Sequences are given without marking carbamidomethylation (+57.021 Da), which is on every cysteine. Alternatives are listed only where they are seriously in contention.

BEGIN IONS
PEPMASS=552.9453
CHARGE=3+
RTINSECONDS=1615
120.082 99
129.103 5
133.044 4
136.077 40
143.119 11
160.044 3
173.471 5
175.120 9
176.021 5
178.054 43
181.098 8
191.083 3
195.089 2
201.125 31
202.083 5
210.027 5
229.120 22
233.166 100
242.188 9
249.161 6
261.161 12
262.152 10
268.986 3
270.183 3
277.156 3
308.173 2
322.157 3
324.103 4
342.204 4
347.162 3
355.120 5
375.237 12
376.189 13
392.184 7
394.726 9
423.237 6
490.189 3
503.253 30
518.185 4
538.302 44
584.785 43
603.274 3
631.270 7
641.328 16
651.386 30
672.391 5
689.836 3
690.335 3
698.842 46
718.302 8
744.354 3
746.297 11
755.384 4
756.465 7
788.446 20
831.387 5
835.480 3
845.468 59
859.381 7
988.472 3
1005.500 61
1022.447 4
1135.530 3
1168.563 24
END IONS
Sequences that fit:
#1 FIDLYCGHIYLSR (prob. 99%)
Mods: only the fixed ones; Theoretical neutral mass: 1655.8130 Da; Error: +0.6 ppm; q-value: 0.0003; Precursor neutral mass: 1655.814 Da; Termini: one end was not made by the enzyme
Interpreted peaks:
mz,ion
175.120,y1
262.152,y2
375.237,y3
538.302,y4
651.386,y5
788.446,y6
394.726,y6 2+
845.468,y7
423.237,y7 2+
1005.500,y8
503.253,y8 2+
1168.563,y9
584.785,y9 2+
641.328,y10 2+
698.842,y11 2+
755.384,y12 2+
261.161,b2
376.189,b3
988.472,y8-NH3
689.836,y11-H2O 2+
233.166,a2
195.089,int. GH
201.125,int. LS
229.120,int. ID
249.161,int. LY-CO
277.156,int. LY
308.173,int. GHI
324.103,int. YC
342.204,int. IDL
355.120,int. CGH
392.184,int. DLY
518.185,int. YCGH
120.082,imm F
133.044,imm C(cam)
136.077,imm Y
690.335,y11-H2O 2+ 13C

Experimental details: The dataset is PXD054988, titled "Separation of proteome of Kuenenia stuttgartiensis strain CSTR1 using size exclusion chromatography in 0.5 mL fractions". The biological source of the sample is Candidatus Kuenenia stuttgartensis. The sample: run type: fraction series; strain: CSTR1; material: cell extract; extract: size exclusion fraction F18 (0.5 mL); fraction: F18. Cleaved with trypsin. Acquisition details: instrument Orbitrap Fusion, fragmentation HCD.